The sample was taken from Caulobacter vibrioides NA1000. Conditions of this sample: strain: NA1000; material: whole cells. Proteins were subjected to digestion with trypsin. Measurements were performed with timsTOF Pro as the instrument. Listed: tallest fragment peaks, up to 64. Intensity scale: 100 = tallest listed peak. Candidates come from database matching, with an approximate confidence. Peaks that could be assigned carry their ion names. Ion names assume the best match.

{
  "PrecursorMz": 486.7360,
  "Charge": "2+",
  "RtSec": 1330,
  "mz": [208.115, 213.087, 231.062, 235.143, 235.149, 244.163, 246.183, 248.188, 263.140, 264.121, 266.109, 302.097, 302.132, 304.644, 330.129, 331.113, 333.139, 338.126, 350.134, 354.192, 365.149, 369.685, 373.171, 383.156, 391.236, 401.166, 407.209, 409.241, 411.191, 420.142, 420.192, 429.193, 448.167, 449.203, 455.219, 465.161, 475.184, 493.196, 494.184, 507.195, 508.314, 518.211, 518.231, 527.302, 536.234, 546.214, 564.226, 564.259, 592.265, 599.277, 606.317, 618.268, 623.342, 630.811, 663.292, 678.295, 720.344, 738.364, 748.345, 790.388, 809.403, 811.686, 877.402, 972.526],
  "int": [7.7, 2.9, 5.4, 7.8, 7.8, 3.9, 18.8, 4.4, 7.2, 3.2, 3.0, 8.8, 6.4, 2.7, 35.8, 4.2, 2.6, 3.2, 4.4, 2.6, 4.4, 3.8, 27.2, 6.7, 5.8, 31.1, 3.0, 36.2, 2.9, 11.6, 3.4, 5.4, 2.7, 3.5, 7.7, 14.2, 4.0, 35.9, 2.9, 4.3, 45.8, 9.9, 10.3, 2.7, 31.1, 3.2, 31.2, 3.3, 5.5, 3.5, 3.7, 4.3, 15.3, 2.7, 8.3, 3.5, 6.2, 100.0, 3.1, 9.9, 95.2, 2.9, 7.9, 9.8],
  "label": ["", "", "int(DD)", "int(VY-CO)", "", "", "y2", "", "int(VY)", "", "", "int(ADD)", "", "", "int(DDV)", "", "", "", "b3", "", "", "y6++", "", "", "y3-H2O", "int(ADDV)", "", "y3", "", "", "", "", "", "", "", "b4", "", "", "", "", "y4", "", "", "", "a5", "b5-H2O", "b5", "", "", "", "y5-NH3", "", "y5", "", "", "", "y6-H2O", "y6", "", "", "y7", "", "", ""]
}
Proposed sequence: YADDVYVK 99%
Theoretical neutral mass: 971.4600 Da
Explained intensity: 66%
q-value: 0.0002
Precursor neutral mass: 971.457 Da
Cleavage: one end was not made by the enzyme
Order taken from the database: V7-K8